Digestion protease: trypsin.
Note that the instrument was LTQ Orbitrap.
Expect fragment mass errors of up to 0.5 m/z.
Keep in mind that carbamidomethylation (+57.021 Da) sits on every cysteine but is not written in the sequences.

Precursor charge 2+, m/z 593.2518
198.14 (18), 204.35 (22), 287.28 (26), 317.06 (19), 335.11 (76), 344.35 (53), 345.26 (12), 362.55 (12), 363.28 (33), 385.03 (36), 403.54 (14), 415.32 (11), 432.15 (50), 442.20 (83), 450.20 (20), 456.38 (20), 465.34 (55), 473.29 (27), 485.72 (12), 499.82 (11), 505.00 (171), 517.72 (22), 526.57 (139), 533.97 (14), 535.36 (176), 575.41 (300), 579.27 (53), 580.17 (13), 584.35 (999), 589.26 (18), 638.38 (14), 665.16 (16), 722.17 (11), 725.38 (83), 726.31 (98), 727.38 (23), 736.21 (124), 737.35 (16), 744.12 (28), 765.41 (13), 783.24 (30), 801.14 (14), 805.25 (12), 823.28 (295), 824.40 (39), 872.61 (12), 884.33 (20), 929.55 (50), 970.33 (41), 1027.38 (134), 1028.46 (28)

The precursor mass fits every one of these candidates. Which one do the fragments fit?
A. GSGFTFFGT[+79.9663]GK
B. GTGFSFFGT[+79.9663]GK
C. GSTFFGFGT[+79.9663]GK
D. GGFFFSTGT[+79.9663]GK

The answer is B. Matching b and y ions: 8 for A, 13 for B, 6 for C and 5 for D.

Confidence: 99%
Peak assignments:
ion	m/z
y(3)	385.03
y(4)	442.20
y(6)	736.21
y(7)	823.28
y(8)	970.33
y(9)	1027.38
b(7)	744.12
y(3)-H3PO4	287.28
y(7)-H3PO4	725.38
y(9)-H3PO4	929.55
y(9)-H3PO4^2	465.34
b(5)-H2O	432.15
b(6)-H2O	579.27
b(7)-H2O	726.31
b(8)-H2O	783.24
b(9)-H3PO4	884.33
a(4)	335.11
parent-H2O^2	584.35
b(6)-H2O isotope	580.17
b(7)-H2O isotope	727.38
y(6) isotope	737.35
y(7) isotope	824.40
y(9) isotope	1028.46